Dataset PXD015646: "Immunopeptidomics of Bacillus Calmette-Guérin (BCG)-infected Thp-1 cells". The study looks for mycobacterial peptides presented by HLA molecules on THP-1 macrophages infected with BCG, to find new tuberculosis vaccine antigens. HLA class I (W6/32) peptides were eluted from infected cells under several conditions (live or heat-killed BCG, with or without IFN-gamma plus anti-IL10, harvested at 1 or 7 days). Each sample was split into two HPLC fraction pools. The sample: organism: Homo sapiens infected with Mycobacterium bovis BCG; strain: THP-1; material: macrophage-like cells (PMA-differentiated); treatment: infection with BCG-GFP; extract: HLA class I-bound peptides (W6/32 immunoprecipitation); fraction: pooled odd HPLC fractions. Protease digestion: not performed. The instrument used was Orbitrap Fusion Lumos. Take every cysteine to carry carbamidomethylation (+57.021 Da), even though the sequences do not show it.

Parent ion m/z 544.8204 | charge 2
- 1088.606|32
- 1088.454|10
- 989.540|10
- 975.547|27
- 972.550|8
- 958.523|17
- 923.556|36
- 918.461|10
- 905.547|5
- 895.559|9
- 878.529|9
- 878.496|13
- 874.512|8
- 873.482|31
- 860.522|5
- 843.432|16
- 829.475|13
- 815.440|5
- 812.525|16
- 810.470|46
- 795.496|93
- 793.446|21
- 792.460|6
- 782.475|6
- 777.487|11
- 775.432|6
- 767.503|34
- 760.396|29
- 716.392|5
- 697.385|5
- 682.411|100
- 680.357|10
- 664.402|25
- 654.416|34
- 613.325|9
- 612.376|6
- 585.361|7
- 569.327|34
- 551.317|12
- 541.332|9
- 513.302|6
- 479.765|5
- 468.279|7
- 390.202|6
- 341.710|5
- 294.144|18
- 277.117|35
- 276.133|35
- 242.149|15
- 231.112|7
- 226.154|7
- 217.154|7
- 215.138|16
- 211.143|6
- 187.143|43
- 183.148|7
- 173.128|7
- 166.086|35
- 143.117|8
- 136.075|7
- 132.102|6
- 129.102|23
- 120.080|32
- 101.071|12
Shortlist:
#1 LPKETILQF (confidence 99%)
Modified residues: none | Elemental formula: C52H85N11O14 | Calculated monoisotopic mass: 1087.6277 Da | Source protein: eIF-2-alpha kinase GCN2 (EIF2AK4, Q9P2K8) | Residues: 1579-1587
Annotation:
- y1, 166.086
- y2, 294.144
- y7, 878.496
- y8, 975.547
- b2, 211.143
- b4, 468.279
- b5, 569.327
- b6, 682.411
- b6^2, 341.710
- b7, 795.496
- b8, 923.556
- y2-18, 276.133
- y2-17, 277.117
- y3-17, 390.202
- y8-17, 958.523
- y8-17^2, 479.765
- b5-18, 551.317
- b6-18, 664.402
- b7-18, 777.487
- b8-18, 905.547
- a2, 183.148
- a5, 541.332
- a6, 654.416
- a7, 767.503
- a8, 895.559
- internal TI-28, 187.143
- internal TI, 215.138
- internal PK, 226.154
- internal LQ, 242.149
- immonium Q, 101.071
- immonium F, 120.080